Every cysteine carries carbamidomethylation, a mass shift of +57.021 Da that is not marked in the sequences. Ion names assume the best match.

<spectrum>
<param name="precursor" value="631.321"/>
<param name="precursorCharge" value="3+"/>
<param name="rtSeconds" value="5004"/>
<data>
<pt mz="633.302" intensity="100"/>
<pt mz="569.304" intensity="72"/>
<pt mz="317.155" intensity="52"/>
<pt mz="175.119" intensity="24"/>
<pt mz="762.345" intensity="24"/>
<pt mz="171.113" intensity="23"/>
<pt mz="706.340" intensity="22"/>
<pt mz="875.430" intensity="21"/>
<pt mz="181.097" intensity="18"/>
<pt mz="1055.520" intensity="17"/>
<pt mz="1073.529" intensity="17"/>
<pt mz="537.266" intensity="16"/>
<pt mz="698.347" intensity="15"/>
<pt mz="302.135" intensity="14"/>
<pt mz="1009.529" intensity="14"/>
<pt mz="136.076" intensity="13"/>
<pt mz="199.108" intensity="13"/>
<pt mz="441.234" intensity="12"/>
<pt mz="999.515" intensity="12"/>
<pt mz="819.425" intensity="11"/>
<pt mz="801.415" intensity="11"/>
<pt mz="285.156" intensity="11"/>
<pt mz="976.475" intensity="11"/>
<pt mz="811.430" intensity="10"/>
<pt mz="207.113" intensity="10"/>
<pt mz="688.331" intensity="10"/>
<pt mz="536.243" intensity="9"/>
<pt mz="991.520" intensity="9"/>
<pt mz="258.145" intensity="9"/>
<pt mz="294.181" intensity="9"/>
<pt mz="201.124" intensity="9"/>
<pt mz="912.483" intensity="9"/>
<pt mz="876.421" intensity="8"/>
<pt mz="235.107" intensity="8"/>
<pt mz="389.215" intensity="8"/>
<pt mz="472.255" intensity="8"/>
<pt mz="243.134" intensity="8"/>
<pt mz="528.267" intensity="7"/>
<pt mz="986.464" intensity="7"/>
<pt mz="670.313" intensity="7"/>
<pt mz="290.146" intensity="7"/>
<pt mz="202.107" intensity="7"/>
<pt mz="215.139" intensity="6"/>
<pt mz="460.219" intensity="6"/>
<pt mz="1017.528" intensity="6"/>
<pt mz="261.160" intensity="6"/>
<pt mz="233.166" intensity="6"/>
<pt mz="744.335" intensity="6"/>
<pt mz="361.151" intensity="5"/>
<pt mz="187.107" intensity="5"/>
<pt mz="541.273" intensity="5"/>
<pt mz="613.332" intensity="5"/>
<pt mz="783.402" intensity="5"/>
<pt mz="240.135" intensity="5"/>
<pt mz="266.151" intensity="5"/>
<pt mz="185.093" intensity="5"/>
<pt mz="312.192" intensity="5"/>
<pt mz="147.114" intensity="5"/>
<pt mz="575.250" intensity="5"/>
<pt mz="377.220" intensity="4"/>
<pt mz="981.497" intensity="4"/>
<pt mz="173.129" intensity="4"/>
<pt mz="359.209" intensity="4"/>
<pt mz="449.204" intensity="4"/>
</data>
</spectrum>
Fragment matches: 175.119: y1 | 290.146: y2 | 389.215: y3 | 633.302: y5 | 317.155: y5++ | 762.345: y6 | 875.430: y7 | 976.475: y8 | 1073.529: y9 | 537.266: y9++ | 171.113: b2 | 258.145: b3 | 706.340: b7 | 819.425: b8 | 1017.528: b10 | 472.255: y4-CH4SO | 569.304: y5-CH4SO | 285.156: y5-CH4SO++ | 698.347: y6-CH4SO | 744.335: y6-H2O | 811.430: y7-CH4SO | 912.483: y8-CH4SO | 1009.529: y9-CH4SO | 1055.520: y9-H2O | 528.267: y9-H2O++ | 240.135: b3-H2O | 688.331: b7-H2O | 801.415: b8-H2O | 999.515: b10-H2O | 181.097: int. PT-H2O | 187.107: int. SV | 199.108: int. PT | 207.113: int. SF-CO | 215.139: int. TL | 235.107: int. SF | 243.134: int. LE | 294.181: int. LPT-H2O | 302.135: int. SVD | 312.192: int. LPT | 441.234: int. PTLE | 449.204: int. FSVD
Likeliest peptide: IGSFSVDLPTLEPM(ox)VDR
Probability correct: 0.99
Molecular formula: C83H134N20O28S
Calculated mass: 1890.9397 Da
Matched intensity: 82%
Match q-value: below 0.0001
Protein's organism: Ectocarpus siliculosus
Precursor neutral mass: 1890.941 Da
Stretches of unproven order: I1-G2, F4-D7, P13-M14

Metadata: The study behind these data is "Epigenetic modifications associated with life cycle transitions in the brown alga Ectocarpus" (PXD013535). Source organism: Ectocarpus siliculosus. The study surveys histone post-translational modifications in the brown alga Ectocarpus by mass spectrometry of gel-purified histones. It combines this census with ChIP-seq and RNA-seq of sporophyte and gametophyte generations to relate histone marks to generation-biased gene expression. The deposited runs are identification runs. Sample conditions: strain: Ec32; material: histones from isolated nuclei; extract: acid-extracted histones, SDS-PAGE gel band, protease digest. Enzyme: trypsin. Instrument: Q Exactive HF-X (fragmentation by HCD).